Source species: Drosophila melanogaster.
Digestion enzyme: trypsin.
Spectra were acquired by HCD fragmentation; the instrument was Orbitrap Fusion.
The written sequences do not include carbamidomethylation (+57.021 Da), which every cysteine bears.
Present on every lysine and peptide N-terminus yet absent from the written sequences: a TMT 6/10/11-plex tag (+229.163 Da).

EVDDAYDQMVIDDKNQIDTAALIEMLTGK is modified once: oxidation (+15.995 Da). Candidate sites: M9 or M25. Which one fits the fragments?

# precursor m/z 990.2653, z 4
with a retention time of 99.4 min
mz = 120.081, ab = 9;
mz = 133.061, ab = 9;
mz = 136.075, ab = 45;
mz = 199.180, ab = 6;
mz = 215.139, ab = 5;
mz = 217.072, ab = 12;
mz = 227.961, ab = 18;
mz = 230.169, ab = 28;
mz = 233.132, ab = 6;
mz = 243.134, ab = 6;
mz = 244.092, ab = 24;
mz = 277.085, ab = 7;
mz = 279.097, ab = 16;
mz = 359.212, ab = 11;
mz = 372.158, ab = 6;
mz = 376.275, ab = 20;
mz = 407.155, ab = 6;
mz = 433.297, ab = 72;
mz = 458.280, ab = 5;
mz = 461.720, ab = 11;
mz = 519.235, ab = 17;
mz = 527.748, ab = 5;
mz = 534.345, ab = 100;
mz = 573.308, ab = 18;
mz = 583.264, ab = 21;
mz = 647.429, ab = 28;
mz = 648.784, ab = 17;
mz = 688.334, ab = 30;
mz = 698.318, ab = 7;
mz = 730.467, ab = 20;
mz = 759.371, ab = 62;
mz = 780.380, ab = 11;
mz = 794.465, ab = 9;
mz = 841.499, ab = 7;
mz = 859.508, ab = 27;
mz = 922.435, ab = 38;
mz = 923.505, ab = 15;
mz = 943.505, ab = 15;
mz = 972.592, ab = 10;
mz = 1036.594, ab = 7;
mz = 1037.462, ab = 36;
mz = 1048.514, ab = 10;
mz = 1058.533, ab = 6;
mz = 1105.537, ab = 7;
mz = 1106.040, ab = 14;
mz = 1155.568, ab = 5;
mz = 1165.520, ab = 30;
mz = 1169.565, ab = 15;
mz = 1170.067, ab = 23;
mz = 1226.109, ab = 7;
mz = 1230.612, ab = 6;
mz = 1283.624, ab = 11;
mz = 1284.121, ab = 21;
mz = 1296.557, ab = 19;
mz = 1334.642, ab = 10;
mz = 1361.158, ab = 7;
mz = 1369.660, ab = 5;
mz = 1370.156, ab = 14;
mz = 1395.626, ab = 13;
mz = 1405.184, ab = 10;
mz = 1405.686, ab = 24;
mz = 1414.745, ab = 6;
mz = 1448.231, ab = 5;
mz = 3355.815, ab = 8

M25 fits y6 at 923.505, b16++ at 1169.565 and b9 at 1296.557; the alternative, M9, fails to. The modification sits at M25, so the peptide is EVDDAYDQMVIDDKNQIDTAALIEM[+15.9949]LTGK.

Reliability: very strong
Labelled peaks: 376.275 y1, 433.297 y2, 534.345 y3, 647.429 y4, 794.465 y5, 923.505 y6, 1036.594 y7, 359.212 b1, 458.280 b2, 573.308 b3, 688.334 b4, 759.371 b5, 922.435 b6, 1037.462 b7, 1165.520 b8, 1296.557 b9, 1395.626 b10, 1048.514 b14++, 1105.537 b15++, 1169.565 b16++, 1226.109 b17++, 1283.624 b18++, 1369.660 b20++, 1405.184 b21++, 730.467 y5-CH4SO, 859.508 y6-CH4SO, 972.592 y7-CH4SO, 1361.158 b20-NH3++, 215.139 int LT, 243.134 int IE, 244.092 int DQ, 277.085 int EM[+15.9949], 279.097 int YD, 407.155 int YDQ, 136.075 immonium Y, 230.169 intact tag, 1106.040 b15++ isotope, 1170.067 b16++ isotope, 1284.121 b18++ isotope, 1370.156 b20++ isotope, 1405.686 b21++ isotope